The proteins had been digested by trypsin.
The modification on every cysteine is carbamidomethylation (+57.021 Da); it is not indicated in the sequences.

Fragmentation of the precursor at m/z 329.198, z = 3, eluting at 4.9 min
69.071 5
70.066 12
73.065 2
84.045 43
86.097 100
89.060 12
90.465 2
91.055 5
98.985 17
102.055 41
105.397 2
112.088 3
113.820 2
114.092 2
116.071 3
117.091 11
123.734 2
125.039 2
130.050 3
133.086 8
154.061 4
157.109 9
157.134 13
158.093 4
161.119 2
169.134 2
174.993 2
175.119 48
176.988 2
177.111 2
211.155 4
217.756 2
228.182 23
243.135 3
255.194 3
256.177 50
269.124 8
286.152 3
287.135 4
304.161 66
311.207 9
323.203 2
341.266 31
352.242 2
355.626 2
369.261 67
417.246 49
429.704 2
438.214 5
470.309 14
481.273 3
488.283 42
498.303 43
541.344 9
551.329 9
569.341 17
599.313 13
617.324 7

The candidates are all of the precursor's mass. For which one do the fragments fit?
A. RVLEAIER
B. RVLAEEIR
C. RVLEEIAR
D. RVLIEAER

Candidate A. Totals of matched b and y ions: 9 for A, 6 for B, 6 for C and 5 for D.

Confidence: very high, 99%
Interpreted peaks: 175.12 is y1, 304.16 is y2, 417.25 is y3, 488.28 is y4, 617.32 is y5, 256.18 is b2, 369.26 is b3, 498.30 is b4, 569.34 is b5, 157.11 is y1-H2O, 158.09 is y1-NH3, 286.15 is y2-H2O, 287.14 is y2-NH3, 599.31 is y5-H2O, 481.27 is b4-NH3, 551.33 is b5-H2O, 228.18 is a2, 341.27 is a3, 470.31 is a4, 541.34 is a5, 243.14 is int(LE), 84.05 is imm(E-H2O), 86.10 is imm(L/I), 102.06 is imm(E), 112.09 is imm(R-NH3)